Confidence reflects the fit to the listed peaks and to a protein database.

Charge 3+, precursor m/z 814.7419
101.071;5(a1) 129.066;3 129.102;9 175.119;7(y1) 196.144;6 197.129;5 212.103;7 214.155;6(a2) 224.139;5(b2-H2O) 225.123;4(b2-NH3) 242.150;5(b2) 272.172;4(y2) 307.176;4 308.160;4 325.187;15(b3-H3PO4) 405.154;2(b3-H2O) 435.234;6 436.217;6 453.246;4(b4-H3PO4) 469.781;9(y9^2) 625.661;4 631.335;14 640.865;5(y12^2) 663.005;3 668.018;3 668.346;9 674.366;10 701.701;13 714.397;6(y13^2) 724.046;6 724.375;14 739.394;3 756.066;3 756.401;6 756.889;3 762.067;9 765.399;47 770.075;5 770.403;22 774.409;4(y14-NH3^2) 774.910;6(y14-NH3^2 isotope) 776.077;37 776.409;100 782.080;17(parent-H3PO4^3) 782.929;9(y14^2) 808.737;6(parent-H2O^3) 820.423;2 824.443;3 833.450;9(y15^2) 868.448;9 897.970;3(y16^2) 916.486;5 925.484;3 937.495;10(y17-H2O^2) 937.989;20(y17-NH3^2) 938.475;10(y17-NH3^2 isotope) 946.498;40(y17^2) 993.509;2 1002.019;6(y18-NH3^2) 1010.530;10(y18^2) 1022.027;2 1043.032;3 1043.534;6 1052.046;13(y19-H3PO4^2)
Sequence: QLT[+79.9663]QPETHFGREPAAAISRPR
Match confidence: 99%
Share of listed intensity explained: 38%
Bond coverage: 11 of 20
From protein: Drebrin-like protein (DBNL, Q9UJU6)

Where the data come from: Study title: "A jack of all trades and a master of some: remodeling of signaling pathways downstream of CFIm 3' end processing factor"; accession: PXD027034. Source species: Homo sapiens. Spectra were acquired on Q Exactive HF.